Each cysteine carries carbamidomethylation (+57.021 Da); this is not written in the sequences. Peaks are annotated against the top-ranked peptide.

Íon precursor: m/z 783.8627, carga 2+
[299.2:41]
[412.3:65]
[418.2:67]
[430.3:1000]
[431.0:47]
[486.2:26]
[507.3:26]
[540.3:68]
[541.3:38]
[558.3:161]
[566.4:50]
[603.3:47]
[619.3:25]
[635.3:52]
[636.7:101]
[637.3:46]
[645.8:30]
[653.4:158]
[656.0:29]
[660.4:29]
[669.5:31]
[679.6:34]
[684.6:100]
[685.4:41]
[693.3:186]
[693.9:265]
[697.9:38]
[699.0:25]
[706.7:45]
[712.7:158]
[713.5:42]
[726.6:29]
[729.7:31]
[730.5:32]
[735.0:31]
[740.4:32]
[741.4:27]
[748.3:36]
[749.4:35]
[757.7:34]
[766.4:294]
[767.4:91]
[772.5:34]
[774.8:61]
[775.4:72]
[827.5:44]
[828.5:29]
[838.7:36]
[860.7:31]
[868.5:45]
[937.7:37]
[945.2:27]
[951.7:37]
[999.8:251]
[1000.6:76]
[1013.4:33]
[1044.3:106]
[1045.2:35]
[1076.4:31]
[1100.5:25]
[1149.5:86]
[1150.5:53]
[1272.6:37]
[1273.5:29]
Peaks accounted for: 740.4 is y7, 1149.5 is y11, 418.2 is b3 +RNF, 827.5 is b7, 1013.4 is b9 +DA, 1100.5 is b10 +S, 1272.6 is b12 +GD, 636.7 is b12^2, 693.3 is b13^2 +L, 684.6 is b13-H2O^2, 828.5 is b7 13C, 1150.5 is y11 13C, 1273.5 is b12 13C
Best hit: RNFPPSQDASGDLY (secure)
Mods: none
Elemental formula: C68H99N19O24
Precursor mass error: -0.1 ppm
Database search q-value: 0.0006
Observed mass: 1565.711 Da
Cleavage: one end was not made by the enzyme
Order not fixed by the main ion series: R1-F3, P4-Q7, D8-A9, G11-D12

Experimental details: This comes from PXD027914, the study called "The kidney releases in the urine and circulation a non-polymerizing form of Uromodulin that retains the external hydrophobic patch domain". Source species: Homo sapiens. Sample details: method: Orbitrap Fusion Lumos, chymotrypsin digest, CID. Peptides were generated by digestion with chymotrypsin. Fragmentation = CID. Fragment tolerance: 0.5 m/z.